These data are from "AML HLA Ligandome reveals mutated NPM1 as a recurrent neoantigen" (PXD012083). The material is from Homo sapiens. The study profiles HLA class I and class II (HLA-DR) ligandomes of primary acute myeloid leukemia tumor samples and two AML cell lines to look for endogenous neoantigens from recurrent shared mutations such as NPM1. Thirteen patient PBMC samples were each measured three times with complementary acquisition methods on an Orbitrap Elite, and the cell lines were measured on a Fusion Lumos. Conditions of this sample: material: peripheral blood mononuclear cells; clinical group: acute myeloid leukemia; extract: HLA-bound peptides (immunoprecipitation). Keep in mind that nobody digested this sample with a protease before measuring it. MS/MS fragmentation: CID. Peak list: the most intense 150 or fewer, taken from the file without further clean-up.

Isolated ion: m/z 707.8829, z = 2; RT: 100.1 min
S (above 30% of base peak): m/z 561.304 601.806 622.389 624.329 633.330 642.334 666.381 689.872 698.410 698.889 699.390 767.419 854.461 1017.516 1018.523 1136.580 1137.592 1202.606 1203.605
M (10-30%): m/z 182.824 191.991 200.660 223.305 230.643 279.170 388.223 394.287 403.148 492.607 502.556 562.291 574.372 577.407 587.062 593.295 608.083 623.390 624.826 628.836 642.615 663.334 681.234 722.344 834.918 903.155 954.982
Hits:
1. LVGQYSTGKTTFI (99%)
PTMs: none | Molecular formula: C65H103N15O20 | Monoisotopic mass: 1413.7504 Da | Backbone bonds with an ion: 6 of 12 | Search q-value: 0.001 | Observed mass: 1413.751 Da | Stretches of unproven order: L1-V2, G3-Q4, S6-T7, G8-T11
Labelled peaks: 279.170 y2, 666.381 y6, 854.461 y8, 1017.516 y9, 1202.606 y11, 601.806 y11 2+, 561.304 b5, 642.334 b12 2+, 593.295 y11-NH3 2+, 633.330 b12-H2O 2+, 1018.523 y9 M+1, 1203.605 y11 M+1